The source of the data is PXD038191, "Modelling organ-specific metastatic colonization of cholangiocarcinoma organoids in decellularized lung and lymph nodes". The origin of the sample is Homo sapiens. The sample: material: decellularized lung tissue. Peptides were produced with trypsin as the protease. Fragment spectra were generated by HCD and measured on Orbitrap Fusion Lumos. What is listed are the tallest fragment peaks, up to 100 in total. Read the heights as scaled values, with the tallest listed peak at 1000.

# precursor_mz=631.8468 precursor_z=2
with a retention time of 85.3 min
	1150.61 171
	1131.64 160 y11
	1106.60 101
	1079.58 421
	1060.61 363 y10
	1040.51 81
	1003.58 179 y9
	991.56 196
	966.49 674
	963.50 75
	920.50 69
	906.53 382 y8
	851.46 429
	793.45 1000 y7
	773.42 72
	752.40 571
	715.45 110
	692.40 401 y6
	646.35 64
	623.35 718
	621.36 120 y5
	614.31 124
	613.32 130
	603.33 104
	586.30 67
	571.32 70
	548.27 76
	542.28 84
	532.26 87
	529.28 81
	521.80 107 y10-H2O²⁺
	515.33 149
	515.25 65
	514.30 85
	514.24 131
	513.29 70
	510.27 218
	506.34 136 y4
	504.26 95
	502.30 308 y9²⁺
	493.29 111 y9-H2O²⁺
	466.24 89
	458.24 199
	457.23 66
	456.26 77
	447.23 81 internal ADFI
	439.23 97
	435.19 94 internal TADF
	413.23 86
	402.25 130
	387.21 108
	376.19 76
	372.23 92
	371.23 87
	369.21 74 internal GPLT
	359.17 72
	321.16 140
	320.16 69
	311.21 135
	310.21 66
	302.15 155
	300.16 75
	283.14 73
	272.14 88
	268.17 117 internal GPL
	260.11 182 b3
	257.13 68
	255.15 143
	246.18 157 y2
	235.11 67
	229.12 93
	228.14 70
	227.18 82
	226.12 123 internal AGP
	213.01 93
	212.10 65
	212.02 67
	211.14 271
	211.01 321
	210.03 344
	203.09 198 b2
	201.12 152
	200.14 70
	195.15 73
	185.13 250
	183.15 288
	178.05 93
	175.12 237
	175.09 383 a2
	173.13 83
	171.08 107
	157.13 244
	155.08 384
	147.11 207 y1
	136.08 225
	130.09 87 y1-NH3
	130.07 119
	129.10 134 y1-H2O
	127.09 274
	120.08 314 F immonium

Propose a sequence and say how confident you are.
MAGPLTADFIVK
How sure: 99%
Competing matches: none close